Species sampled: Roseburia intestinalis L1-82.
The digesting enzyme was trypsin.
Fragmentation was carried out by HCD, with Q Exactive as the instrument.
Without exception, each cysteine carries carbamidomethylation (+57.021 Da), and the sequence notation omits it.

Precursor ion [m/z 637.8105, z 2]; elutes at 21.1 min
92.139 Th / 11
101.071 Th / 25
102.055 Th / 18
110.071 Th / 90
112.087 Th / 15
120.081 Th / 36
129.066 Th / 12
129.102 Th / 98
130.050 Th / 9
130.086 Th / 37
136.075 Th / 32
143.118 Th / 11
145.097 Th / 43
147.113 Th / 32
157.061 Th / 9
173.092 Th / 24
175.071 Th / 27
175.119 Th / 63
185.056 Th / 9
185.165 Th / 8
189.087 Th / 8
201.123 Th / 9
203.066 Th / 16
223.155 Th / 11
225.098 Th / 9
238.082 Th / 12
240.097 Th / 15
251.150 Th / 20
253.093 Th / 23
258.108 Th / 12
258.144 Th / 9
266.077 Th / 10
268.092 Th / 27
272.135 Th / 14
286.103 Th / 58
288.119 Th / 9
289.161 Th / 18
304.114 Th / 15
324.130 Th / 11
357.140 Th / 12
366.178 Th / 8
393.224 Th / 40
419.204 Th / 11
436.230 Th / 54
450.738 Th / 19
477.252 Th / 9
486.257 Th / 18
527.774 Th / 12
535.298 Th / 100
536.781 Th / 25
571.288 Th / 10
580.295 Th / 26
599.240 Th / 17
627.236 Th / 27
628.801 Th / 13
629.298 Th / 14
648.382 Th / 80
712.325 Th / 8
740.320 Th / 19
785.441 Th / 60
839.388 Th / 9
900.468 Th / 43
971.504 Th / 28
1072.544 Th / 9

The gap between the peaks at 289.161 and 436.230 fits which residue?
Measured gap 147.069 versus residue mass 147.068: a match to phenylalanine (F).

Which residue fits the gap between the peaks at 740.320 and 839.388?
gap=99.068; residue=valine (V); residue mass=99.068

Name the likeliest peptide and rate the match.
DSTADHLVFNR (99%)

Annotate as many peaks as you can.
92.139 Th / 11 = none
101.071 Th / 25 = none
102.055 Th / 18 = none
110.071 Th / 90 = imm. H
112.087 Th / 15 = imm. R-NH3
120.081 Th / 36 = imm. F
129.066 Th / 12 = none
129.102 Th / 98 = none
130.050 Th / 9 = none
130.086 Th / 37 = none
136.075 Th / 32 = none
143.118 Th / 11 = none
145.097 Th / 43 = TA-CO internal
147.113 Th / 32 = none
157.061 Th / 9 = none
173.092 Th / 24 = TA internal
175.071 Th / 27 = a2
175.119 Th / 63 = y1
185.056 Th / 9 = b2-H2O
185.165 Th / 8 = none
189.087 Th / 8 = ST internal
201.123 Th / 9 = none
203.066 Th / 16 = b2
223.155 Th / 11 = HL-CO internal
225.098 Th / 9 = DH-CO internal
238.082 Th / 12 = none
240.097 Th / 15 = none
251.150 Th / 20 = HL internal
253.093 Th / 23 = DH internal
258.108 Th / 12 = none
258.144 Th / 9 = none
266.077 Th / 10 = none
268.092 Th / 27 = none
272.135 Th / 14 = y2-NH3
286.103 Th / 58 = b3-H2O
288.119 Th / 9 = TAD internal
289.161 Th / 18 = y2
304.114 Th / 15 = b3
324.130 Th / 11 = ADH internal
357.140 Th / 12 = b4-H2O
366.178 Th / 8 = DHL internal
393.224 Th / 40 = y6 2+
419.204 Th / 11 = y3-NH3
436.230 Th / 54 = y3
450.738 Th / 19 = y7 2+
477.252 Th / 9 = y8-H2O 2+
486.257 Th / 18 = y8 2+
527.774 Th / 12 = y9-H2O 2+
535.298 Th / 100 = y4
536.781 Th / 25 = y9 2+
571.288 Th / 10 = y10-H2O 2+
580.295 Th / 26 = y10 2+
599.240 Th / 17 = a6
627.236 Th / 27 = b6
628.801 Th / 13 = precursor-H2O 2+
629.298 Th / 14 = precursor-NH3 2+
648.382 Th / 80 = y5
712.325 Th / 8 = a7
740.320 Th / 19 = b7
785.441 Th / 60 = y6
839.388 Th / 9 = b8
900.468 Th / 43 = y7
971.504 Th / 28 = y8
1072.544 Th / 9 = y9

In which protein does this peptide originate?
Glutamine--tRNA ligase (glnS, C7GGI6), residues 539 to 549.

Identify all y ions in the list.
y1, y2, y3, y4, y5, y6, y7, y8, y9 and y10.

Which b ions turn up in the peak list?
b2, b3, b6, b7 and b8.

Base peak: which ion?
The peak at m/z 535.298 comes from y4, that is, the last 4 residues (VFNR), charge 1+.